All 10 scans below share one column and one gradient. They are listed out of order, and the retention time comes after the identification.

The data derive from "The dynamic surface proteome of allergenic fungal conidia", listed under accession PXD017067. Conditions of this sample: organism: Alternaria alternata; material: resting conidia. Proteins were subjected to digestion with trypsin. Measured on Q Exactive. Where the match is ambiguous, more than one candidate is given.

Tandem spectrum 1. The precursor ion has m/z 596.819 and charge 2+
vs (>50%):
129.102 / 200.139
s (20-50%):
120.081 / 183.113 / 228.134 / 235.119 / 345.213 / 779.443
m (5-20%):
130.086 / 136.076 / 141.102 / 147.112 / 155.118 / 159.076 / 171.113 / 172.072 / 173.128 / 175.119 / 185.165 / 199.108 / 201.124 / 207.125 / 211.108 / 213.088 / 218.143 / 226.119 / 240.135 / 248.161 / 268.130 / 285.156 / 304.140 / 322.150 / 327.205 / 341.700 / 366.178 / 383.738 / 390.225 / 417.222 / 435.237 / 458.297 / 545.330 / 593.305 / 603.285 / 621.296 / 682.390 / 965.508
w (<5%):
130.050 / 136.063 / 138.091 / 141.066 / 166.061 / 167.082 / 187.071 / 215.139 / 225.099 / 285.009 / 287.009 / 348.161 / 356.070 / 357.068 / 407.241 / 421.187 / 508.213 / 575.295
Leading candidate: NLGEPHSLPTK (0.99)
Assigned peaks:
- 147.112: y1
- 248.161: y2
- 345.213: y3
- 458.297: y4
- 545.330: y5
- 682.390: y6
- 341.700: y6++
- 779.443: y7
- 390.225: y7++
- 965.508: y9
- 228.134: b2
- 285.156: b3
- 129.102: y1-H2O
- 130.086: y1-NH3
- 327.205: y3-H2O
- 211.108: b2-NH3
- 268.130: b3-NH3
- 200.139: a2
- 159.076: internal GE-CO
- 171.113: internal LG
- 173.128: internal SL-CO
- 183.113: internal SL-H2O
- 187.071: internal GE
- 199.108: internal PT
- 201.124: internal SL
- 207.125: internal PH-CO
- 225.099: internal HS
- 235.119: internal PH
- 304.140: internal PHS-H2O
- 322.150: internal PHS
- 421.187: internal GEPH
- 435.237: internal PHSL
Retention time: 16.9 min

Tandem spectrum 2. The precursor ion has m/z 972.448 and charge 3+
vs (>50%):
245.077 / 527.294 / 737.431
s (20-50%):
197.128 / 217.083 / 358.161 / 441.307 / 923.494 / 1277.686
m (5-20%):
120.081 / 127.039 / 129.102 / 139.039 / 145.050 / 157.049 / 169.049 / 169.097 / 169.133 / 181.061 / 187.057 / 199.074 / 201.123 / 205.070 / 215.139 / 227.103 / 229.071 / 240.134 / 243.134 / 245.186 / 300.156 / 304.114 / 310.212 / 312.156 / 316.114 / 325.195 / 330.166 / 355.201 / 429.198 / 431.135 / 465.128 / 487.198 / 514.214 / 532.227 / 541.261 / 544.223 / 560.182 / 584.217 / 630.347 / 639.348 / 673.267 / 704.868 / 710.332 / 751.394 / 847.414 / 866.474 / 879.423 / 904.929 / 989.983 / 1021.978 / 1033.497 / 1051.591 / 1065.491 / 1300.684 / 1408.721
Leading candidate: DEIEDALSGIDM[Oxidation]SDMPEKGEPIPARPS (0.98)
Assigned peaks:
- 527.294: y5
- 737.431: y7
- 866.474: y8
- 923.494: y9
- 1051.591: y10
- 1277.686: y12
- 639.348: y12++
- 1408.721: y13
- 704.868: y13++
- 879.423: y16++
- 1021.978: y19++
- 1065.491: y20++
- 245.077: b2
- 358.161: b3
- 487.198: b4
- 673.267: b6
- 630.347: y12-H2O++
- 847.414: y16-CH4SO++
- 989.983: y19-CH4SO++
- 1033.497: y20-CH4SO++
- 584.217: b5-H2O
- 217.083: a2
- 330.166: a3
- 169.097: internal PA
- 201.123: internal LS
- 215.139: internal EI-CO
- 227.103: internal PE
- 243.134: internal EI
- 300.156: internal DAL
- 316.114: internal EDA
- 355.201: internal PEK
- 429.198: internal IEDA
- 465.128: internal DM[Oxidation]SD
- 541.261: internal PEKGE
Retention time: 43.1 min

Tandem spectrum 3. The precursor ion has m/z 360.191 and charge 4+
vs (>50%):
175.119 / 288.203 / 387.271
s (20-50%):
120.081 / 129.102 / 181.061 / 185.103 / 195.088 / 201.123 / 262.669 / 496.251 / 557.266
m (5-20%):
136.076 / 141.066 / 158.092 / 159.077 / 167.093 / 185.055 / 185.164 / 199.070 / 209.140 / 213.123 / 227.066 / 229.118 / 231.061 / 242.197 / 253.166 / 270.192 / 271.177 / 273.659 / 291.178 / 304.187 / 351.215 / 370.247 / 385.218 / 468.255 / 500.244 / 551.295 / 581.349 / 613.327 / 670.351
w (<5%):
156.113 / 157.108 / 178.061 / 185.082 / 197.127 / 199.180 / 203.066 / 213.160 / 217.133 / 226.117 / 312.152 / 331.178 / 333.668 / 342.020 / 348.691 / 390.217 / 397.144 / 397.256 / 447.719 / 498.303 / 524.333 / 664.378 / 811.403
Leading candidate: EDIRIDDGHVLR (0.99)
Assigned peaks:
- 175.119: y1
- 288.203: y2
- 387.271: y3
- 524.333: y4
- 262.669: y4++
- 581.349: y5
- 291.178: y5++
- 348.691: y6++
- 811.403: y7
- 157.108: y1-H2O
- 158.092: y1-NH3
- 270.192: y2-H2O
- 271.177: y2-NH3
- 370.247: y3-NH3
- 227.066: b2-H2O
- 496.251: b4-H2O
- 167.093: internal GH-CO
- 185.164: internal VL-CO
- 195.088: internal GH
- 201.123: internal DI-CO
- 203.066: internal DD-CO
- 213.160: internal VL
- 229.118: internal DI
- 231.061: internal DD
- 385.218: internal DIR
- 498.303: internal DIRI
- 500.244: internal RIDD
Retention time: 23.2 min

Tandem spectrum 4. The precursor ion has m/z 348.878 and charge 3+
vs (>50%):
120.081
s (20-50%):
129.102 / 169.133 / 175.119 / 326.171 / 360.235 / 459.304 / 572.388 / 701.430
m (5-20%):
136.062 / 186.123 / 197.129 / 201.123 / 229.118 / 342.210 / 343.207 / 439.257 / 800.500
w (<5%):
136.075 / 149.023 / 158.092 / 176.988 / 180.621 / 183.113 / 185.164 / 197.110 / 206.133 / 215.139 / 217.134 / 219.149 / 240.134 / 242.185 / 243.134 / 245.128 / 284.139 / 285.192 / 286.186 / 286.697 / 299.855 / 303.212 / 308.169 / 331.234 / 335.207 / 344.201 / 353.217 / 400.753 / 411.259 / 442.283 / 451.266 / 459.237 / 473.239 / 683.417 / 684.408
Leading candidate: FPVEIVGKR (0.99)
Assigned peaks:
- 175.119: y1
- 303.212: y2
- 360.235: y3
- 180.621: y3++
- 459.304: y4
- 572.388: y5
- 286.697: y5++
- 701.430: y6
- 800.500: y7
- 400.753: y7++
- 299.855: y8+++
- 245.128: b2
- 473.239: b4
- 158.092: y1-NH3
- 286.186: y2-NH3
- 683.417: y6-H2O
- 684.408: y6-NH3
- 342.210: y6-H2O++
- 217.134: a2
- 169.133: internal PV-CO
- 186.123: internal GK
- 197.129: internal PV
- 201.123: internal VE-CO
- 215.139: internal EI-CO
- 229.118: internal VE
- 243.134: internal EI
- 285.192: internal VGK
- 326.171: internal PVE
- 439.257: internal PVEI
- 120.081: imm(F)
Retention time: 23.5 min

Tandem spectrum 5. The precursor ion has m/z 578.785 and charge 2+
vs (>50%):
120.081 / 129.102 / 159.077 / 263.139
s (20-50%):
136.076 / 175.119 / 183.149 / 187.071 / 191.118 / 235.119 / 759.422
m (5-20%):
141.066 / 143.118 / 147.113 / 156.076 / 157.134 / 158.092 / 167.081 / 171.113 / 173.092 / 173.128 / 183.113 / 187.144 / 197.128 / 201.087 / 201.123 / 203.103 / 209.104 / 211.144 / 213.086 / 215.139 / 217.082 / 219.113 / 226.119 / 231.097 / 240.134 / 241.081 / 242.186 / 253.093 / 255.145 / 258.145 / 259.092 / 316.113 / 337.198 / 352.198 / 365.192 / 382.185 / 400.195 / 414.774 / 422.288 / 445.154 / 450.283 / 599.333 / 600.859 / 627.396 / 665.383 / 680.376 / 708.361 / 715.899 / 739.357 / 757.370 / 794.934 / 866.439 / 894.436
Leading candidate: DAEELKAHPF (0.99)
Assigned peaks:
- 263.139: y2
- 400.195: y3
- 599.333: y5
- 187.071: b2
- 316.113: b3
- 445.154: b4
- 757.370: b7
- 894.436: b8
- 382.185: y3-H2O
- 739.357: b7-H2O
- 159.077: a2
- 866.439: a8
- 337.198: internal KAH
- 450.283: internal LKAH
- 120.081: imm(F)
Retention time: 22.5 min

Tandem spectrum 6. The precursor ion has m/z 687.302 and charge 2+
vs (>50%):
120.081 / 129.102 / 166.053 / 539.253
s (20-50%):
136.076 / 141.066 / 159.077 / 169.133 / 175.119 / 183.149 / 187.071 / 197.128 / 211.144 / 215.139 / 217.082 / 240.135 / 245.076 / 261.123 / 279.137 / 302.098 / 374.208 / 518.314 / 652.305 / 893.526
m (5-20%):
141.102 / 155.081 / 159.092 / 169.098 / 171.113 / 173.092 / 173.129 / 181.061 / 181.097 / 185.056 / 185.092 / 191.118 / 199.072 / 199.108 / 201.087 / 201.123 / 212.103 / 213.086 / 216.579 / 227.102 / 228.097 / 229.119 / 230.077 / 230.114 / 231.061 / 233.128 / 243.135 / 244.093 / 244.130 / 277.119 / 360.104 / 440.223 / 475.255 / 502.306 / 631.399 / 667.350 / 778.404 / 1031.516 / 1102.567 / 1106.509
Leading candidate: ADDEFEKPYLM[Oxidation] (0.99)
Assigned peaks:
- 166.053: y1
- 279.137: y2
- 539.253: y4
- 667.350: y5
- 187.071: b2
- 302.098: b3
- 215.139: y2-CH4SO
- 475.255: y4-CH4SO
- 159.077: a2
- 360.104: internal DDE
- 374.208: internal PYL
- 120.081: imm(F)
- 136.076: imm(Y)
Retention time: 32.8 min

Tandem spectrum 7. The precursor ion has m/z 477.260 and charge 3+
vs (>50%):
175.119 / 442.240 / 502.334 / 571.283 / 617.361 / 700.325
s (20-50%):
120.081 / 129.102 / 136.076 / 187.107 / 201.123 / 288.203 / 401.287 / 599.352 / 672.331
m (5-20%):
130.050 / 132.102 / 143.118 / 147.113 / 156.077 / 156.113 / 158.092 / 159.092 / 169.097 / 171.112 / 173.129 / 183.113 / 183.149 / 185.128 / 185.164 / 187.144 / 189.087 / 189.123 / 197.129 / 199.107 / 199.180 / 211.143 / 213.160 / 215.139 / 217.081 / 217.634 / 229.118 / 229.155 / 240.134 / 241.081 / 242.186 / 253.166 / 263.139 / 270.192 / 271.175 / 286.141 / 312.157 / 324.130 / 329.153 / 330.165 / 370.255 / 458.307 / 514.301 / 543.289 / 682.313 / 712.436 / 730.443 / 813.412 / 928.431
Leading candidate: IRGDEELDTLIR (0.99)
Assigned peaks:
- 175.119: y1
- 288.203: y2
- 401.287: y3
- 502.334: y4
- 617.361: y5
- 730.443: y6
- 270.192: b2
- 442.240: b4
- 571.283: b5
- 700.325: b6
- 813.412: b7
- 928.431: b8
- 158.092: y1-NH3
- 271.175: y2-NH3
- 599.352: y5-H2O
- 712.436: y6-H2O
- 253.166: b2-NH3
- 682.313: b6-H2O
- 543.289: a5
- 672.331: a6
- 187.144: internal TL-CO
- 189.087: internal DT-CO
- 197.129: internal TL-H2O
- 201.123: internal LD-CO
- 215.139: internal TL
- 217.081: internal DT
- 229.118: internal LD
- 312.157: internal LDT-H2O
- 330.165: internal LDT
Retention time: 32.6 min

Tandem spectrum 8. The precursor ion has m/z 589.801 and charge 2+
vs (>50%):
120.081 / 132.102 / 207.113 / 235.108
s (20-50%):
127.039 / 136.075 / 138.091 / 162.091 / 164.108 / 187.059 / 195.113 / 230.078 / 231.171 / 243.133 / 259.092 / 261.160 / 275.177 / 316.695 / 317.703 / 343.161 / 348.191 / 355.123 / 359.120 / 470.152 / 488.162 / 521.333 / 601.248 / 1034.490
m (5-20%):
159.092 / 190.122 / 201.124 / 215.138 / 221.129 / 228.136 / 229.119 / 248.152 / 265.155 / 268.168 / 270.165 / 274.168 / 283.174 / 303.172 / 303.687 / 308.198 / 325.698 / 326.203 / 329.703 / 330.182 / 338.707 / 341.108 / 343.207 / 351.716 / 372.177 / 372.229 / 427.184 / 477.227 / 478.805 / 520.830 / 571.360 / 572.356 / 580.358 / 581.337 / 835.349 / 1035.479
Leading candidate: SFIEENDLVL (0.99)
Assigned peaks:
- 132.102: y1
- 231.171: y2
- 235.108: b2
- 348.191: b3
- 477.227: b4
- 835.349: b7
- 330.182: b3-H2O
- 207.113: a2
- 341.108: internal END-H2O
- 343.161: internal NDL
- 359.120: internal END
- 372.177: internal IEE
- 488.162: internal EEND
- 120.081: imm(F)
Retention time: 49.7 min

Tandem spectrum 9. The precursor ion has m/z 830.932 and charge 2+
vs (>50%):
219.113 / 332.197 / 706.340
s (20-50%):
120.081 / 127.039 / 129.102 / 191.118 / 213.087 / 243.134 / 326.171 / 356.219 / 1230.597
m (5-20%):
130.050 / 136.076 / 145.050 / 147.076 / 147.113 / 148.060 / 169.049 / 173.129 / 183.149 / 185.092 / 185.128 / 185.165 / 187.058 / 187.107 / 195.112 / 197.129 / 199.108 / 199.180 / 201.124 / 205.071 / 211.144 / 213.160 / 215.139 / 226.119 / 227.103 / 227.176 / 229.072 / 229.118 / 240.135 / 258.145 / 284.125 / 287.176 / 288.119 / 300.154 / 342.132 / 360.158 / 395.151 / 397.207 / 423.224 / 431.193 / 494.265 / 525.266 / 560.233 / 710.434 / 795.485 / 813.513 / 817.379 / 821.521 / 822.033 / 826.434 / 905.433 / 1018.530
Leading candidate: FAIVPDIAQPDAFEK (0.99)
Assigned peaks:
- 147.113: y1
- 423.224: y3
- 494.265: y4
- 706.340: y6
- 905.433: y8
- 1018.530: y9
- 1230.597: y11
- 219.113: b2
- 332.197: b3
- 129.102: y1-H2O
- 258.145: y2-H2O
- 817.379: y7-NH3
- 191.118: a2
- 284.125: internal PDA
- 300.154: internal DIA
- 326.171: internal PDI
- 397.207: internal PDIA
- 431.193: internal PDAF
- 525.266: internal PDIAQ
- 560.233: internal PDAFE
- 120.081: imm(F)
Retention time: 45.5 min

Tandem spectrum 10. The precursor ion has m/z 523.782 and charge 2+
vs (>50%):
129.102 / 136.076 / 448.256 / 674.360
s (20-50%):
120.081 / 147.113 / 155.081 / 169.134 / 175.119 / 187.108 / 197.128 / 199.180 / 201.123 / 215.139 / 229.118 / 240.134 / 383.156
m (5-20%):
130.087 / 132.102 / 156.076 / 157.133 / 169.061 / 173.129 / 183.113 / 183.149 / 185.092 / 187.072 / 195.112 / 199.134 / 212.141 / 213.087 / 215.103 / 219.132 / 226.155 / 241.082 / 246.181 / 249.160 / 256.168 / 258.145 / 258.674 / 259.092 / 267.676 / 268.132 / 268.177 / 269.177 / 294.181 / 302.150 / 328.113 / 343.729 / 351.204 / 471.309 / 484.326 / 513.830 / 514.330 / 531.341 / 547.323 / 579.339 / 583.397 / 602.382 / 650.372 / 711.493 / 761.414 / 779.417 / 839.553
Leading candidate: EGVDVVPGFK (0.90)
Assigned peaks:
- 147.113: y1
- 294.181: y2
- 351.204: y3
- 448.256: y4
- 547.323: y5
- 761.414: y7
- 187.072: b2
- 129.102: y1-H2O
- 130.087: y1-NH3
- 169.061: b2-H2O
- 268.132: b3-H2O
- 383.156: b4-H2O
- 258.145: a3
- 302.150: internal PGF
- 120.081: imm(F)
Retention time: 34.2 min